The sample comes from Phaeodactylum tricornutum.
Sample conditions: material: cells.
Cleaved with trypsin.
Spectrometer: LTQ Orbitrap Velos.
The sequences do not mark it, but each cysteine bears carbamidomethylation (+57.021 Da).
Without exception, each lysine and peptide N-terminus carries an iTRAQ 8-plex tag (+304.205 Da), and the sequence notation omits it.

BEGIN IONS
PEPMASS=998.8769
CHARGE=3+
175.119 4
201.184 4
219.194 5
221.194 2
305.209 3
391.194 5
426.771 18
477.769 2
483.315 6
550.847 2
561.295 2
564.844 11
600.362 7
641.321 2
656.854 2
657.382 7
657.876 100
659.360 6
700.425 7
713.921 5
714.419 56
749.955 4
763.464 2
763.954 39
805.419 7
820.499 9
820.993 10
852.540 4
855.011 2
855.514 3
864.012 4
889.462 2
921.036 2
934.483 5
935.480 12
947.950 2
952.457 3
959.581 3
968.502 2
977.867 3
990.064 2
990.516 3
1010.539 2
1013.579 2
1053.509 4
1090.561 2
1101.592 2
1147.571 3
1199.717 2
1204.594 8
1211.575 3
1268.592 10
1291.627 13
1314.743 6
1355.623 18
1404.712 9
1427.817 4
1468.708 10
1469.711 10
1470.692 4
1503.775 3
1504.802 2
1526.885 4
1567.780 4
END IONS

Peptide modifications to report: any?
Yes. What should be reported: deamidation on N6 and oxidation on M15.

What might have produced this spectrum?
KDLYAN(+0.98)IVLSGGTTM(+15.99)FPGISER
Assignment confidence: 0.99

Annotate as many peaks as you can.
{"175.12": "y1", "391.19": "y3", "426.77": "b2++", "483.32": "b3++", "561.30": "y5", "564.84": "b4++", "600.36": "b5++", "641.32": "y6-NH3", "657.88": "b6++", "714.42": "b7++", "763.95": "b8++", "805.42": "y7", "820.50": "b9++", "852.54": "b2", "855.01": "b10-H2O++", "855.51": "b10-NH3++", "864.01": "b10++", "921.04": "b12++", "952.46": "y8", "1013.58": "b14-NH3++", "1053.51": "y9", "1147.57": "y11-CH4SO", "1199.72": "b5", "1204.59": "y12-CH4SO", "1211.58": "y11", "1268.59": "y12", "1291.63": "y13-CH4SO", "1314.74": "b6", "1355.62": "y13", "1404.71": "y14-CH4SO", "1427.82": "b7", "1468.71": "y14", "1469.71": "y14 13C", "1503.78": "y15-CH4SO", "1526.89": "b8", "1567.78": "y15"}

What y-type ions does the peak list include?
y1, y3, y5, y7, y8, y9, y11, y12, y13, y14 and y15.

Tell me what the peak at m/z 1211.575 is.
m/z: 1211.575 | Ion: y11 | Description: the last 11 residues (GTTMFPGISER), charge 1+